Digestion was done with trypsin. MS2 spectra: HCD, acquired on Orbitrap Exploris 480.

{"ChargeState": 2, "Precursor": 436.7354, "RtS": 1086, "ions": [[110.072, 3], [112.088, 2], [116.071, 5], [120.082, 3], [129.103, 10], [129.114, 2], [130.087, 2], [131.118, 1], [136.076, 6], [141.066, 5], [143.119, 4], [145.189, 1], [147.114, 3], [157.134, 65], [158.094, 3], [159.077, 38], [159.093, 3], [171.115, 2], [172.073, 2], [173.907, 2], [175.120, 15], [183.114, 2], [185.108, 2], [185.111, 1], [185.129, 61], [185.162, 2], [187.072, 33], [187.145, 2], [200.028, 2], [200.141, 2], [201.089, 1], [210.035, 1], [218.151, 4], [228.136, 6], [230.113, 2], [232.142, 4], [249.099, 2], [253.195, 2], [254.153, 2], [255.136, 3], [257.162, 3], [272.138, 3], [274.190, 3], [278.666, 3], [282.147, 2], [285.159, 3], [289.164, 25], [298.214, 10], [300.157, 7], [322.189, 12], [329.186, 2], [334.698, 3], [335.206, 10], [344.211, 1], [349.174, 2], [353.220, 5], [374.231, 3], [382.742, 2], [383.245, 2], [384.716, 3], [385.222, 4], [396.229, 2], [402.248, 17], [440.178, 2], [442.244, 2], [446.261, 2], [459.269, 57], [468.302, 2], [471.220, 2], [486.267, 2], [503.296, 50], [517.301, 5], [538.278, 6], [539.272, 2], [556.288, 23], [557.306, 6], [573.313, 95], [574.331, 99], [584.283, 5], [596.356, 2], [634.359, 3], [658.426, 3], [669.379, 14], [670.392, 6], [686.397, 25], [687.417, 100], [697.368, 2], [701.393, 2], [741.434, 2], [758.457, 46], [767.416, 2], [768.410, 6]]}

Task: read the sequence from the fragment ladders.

The neutral mass is 871.456 Da for the 2+ precursor at m/z 436.7354.

y series from the C-terminal end, starting value H2O + H+ (19.018):
y1 175.120: +156.102 = R
y2 232.142: +57.022 = G
y3 289.164: +57.022 = G
y4 402.248: +113.084 = L/I
y5 459.269: +57.021 = G
y6 573.313: +114.044 = N
y7 686.397: +113.084 = L/I
Step from the last y ion to MH+: 186.07 = tentatively W, or A + D, or E + G, order unknown

b series, N-terminal end first, starting from the mass of a proton (1.007):
b(n) 187.072: +186.065 = tentatively W, or A + D, or E + G, order unknown
b(n) 300.157: +113.085 = L/I
b(n) 471.220: +171.063 = tentatively G + N, order unknown

Reading, N- to C-terminus: [186.065 Da]LNGLGGR (unresolved stretches are given as masses). Mass does not tell L from I, so L stands for either.

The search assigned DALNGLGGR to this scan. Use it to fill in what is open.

Gap 186.065 -> DA (186.064)
Whole peptide: calculated 871.451 Da, measured 871.456.

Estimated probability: 0.99
Peak annotations: 175.12: y1+ | 232.14: y2+ | 289.16: y3+ | 402.25: y4+ | 459.27: y5+ | 573.31: y6+ | 686.40: y7+ | 187.07: b2+ | 300.16: b3+ | 471.22: b5+ | 158.09: y1-NH3+ | 272.14: y3-NH3+ | 385.22: y4-NH3+ | 442.24: y5-NH3+ | 556.29: y6-NH3+ | 282.15: b3-H2O+ | 159.08: a2+ | 228.14: int(GLG) | 285.16: int(LNG) | 112.09: Imm-R-NH3 | 129.11: Imm-R
Likely co-fragmented peptide: LALATQVR, 2+, precursor 436.27. Ions: 185.13: b2+ | 274.19: y2+ | 298.21: b3+ | 503.30: y4+ | 574.33: y5+ | 687.42: y6+ | 758.46: y7+